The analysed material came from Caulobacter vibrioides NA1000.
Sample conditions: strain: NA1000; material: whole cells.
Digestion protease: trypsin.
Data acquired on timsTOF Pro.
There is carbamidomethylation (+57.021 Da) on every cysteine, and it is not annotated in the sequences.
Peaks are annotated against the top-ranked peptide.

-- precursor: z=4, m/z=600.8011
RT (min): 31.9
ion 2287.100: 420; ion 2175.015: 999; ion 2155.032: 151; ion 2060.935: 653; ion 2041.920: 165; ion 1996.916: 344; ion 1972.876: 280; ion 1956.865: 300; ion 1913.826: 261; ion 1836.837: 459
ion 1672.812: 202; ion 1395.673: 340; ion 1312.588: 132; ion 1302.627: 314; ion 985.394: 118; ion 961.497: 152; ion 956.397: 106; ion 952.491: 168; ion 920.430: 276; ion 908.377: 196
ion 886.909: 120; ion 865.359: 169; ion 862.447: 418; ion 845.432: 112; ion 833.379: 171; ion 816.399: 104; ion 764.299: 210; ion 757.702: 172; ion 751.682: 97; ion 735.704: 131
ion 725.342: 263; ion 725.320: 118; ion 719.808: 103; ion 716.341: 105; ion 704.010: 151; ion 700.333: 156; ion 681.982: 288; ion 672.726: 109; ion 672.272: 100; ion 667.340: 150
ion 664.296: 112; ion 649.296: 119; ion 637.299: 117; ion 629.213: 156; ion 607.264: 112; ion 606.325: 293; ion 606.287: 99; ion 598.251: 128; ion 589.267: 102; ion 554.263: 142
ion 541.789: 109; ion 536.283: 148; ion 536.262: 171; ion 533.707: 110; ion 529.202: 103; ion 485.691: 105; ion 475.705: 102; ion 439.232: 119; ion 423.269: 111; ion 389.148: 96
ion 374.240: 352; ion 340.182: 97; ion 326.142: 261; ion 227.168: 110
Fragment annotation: 374.240 [y4]; 606.325 [y6]; 862.447 [y8]; 961.497 [y9]; 725.342 [y13++]; 1836.837 [y17]; 2060.935 [y19]; 2287.100 [y21]; 1302.627 [b12]; 2155.032 [b20]; 845.432 [y8-NH3]; 716.341 [y13-H2O++]; 1956.865 [y18-NH3]; 439.232 [int. LSHT]
Hits:
* ILLSHTDGNFM(ox)GHVQQTMGAVK - strong, 90%
Calculated monoisotopic mass: 2399.1726 Da; Explained intensity: 32%; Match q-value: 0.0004; Protein match: thioredoxin-dependent peroxiredoxin (CCNA_01745, A0A0H3C7B2); Protein's organism: Caulobacter vibrioides